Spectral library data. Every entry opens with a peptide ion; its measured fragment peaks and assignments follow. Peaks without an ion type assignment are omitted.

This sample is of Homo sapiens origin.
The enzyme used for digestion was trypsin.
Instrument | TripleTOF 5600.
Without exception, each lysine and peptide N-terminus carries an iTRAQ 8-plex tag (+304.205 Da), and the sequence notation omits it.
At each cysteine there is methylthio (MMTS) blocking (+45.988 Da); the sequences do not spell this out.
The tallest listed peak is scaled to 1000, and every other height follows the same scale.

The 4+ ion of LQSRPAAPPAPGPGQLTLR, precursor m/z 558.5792
101.0718(121) "immonium Q", 158.0899(137) "y1-NH3"
175.1210(247) "y1", 283.1396(227) "internal PGQ"
288.2012(115) "y2", 305.2117(493) "cleaved tag"
418.2962(381) "b1", 435.2654(81) "b5-NH3²⁺"
469.7756(359) "y9²⁺", 514.8120(1000) "b7²⁺"
546.3502(285) "b2", 563.3372(434) "b8²⁺"
630.4020(210) "y5", 633.3851(277) "b3"
687.4188(509) "y6", 724.4153(129) "b12²⁺"
784.4736(185) "y7", 841.4905(685) "y8"
938.5358(447) "y9", 957.5776(290) "b6"
1000.6231(388) "a7", 1028.6077(81) "b7"
1222.7386(155) "b9", 1293.7568(431) "b10"
Confidence in the match: confident

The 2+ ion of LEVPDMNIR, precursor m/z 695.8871
175.1201(75) "y1", 288.2029(21) "y2"
385.2254(42) "y3-NH3", 418.2945(176) "b1"
519.3500(25) "a2", 533.2866(249) "y4"
547.3350(190) "b2", 646.4130(59) "b3"
745.3600(158) "y6", 844.4392(75) "y7"
858.4863(47) "b5", 973.4716(153) "y8"
989.5222(25) "b6", 1086.5558(240) "b7-NH3"
1103.5828(30) "b7", 1390.7687(1000) "parent"
Confidence in the match: confident